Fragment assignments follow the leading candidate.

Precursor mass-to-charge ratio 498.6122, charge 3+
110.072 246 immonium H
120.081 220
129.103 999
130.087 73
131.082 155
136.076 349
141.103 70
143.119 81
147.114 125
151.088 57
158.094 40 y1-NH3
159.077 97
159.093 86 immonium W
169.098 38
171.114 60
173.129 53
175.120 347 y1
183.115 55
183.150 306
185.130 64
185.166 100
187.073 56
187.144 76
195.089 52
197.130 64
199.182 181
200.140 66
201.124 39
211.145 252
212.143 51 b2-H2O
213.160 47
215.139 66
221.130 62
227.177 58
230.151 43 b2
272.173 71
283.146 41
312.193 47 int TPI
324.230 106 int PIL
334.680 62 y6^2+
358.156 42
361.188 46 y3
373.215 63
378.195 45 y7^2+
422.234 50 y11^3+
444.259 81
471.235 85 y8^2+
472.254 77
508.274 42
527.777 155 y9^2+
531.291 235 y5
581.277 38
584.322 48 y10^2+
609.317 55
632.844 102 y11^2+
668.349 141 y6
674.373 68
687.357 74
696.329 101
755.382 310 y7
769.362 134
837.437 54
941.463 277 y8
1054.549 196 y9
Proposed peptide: KTPILWSHGIADR [secure, 99%]
Modifications: none
Calculated mass: 1492.8150 Da
Mass error: -0.2 ppm
Residues the ladder does not order: K1-T2, G9-I10, A11-D12

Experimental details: Digestion of the proteins employed trypsin. Precursors were fragmented using HCD.